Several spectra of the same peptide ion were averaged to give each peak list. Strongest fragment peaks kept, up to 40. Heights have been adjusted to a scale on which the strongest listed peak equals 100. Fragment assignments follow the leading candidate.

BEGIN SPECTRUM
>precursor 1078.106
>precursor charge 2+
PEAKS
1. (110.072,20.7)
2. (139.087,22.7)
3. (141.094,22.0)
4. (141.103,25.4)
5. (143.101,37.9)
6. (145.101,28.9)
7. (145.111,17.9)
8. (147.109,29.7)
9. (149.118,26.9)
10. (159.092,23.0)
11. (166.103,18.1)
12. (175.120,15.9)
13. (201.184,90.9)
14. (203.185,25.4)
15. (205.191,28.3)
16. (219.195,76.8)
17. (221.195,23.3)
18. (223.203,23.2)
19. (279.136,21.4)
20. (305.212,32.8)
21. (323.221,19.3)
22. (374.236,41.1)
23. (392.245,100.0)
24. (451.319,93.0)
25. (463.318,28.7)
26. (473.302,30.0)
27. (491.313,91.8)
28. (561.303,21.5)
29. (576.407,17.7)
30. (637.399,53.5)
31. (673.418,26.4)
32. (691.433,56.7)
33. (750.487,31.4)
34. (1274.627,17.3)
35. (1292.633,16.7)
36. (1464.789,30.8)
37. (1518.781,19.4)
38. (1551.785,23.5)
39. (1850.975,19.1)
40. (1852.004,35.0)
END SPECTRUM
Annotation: 159.092 imm W, 305.212 intact tag, 392.245 b1, 451.319 y1, 463.318 a2, 473.302 b2-H2O, 491.313 b2, 576.407 a3, 637.399 y2, 673.418 b4-H2O, 691.433 b4, 750.487 y3, 1274.627 b10-H2O, 1292.633 b10, 1464.789 y10, 1518.781 b12, 1551.785 y11
Proposed sequence: [iTRAQ8plex]-SVISPEGC[Carbamidomethyl]ASILWK[iTRAQ8plex], firm
PTMs: an iTRAQ 8-plex tag on the N-terminus, carbamidomethylation on C8 and an iTRAQ 8-plex tag on K14; Intensity explained: 50%; Bond coverage: 8 of 13; Source protein: Acetyl-coenzyme A carboxylase carboxyl transferase subunit alpha (accA, P0ABD5); Protein positions: 226-239

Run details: Organism of origin: Escherichia coli. Fragmentation was carried out by HCD.